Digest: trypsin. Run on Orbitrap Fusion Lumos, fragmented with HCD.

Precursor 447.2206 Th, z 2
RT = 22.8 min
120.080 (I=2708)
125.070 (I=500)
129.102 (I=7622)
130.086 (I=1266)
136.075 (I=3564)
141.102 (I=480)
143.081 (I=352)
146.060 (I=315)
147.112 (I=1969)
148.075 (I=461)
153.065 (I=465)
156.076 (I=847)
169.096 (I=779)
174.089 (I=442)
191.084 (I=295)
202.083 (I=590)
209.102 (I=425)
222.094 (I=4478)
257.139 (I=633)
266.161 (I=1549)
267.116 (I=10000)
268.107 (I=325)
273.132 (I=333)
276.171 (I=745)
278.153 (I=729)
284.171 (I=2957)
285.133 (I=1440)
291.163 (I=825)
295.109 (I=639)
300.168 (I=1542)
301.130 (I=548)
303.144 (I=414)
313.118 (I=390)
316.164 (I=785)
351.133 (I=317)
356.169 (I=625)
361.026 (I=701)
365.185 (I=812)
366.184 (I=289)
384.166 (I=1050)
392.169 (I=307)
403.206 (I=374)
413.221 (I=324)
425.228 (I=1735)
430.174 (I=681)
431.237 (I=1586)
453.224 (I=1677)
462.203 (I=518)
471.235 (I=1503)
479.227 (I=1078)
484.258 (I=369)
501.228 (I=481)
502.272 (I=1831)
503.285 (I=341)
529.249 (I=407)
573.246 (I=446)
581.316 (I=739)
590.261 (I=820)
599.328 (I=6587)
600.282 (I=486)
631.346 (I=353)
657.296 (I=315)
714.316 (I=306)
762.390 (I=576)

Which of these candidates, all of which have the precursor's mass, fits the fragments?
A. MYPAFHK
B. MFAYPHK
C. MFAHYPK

MYPAFHK, option A.

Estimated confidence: 99%
Peak annotations: 147.112: y1 +K | 284.171: y2 +H | 431.237: y3 +F | 502.272: y4 +A | 599.328: y5 +P | 300.168: y5(2+) | 762.390: y6 +Y | 295.109: b2 +MY | 392.169: b3 +P | 129.102: y1-18 | 130.086: y1-17 | 266.161: y2-18 | 267.116: a2 | 141.102: int PA-28 | 169.096: int PA | 257.139: int FH-28 | 285.133: int FH | 316.164: int PAF | 356.169: int AFH | 453.224: int PAFH | 479.227: int YPAF | 120.080: imm. F | 136.075: imm. Y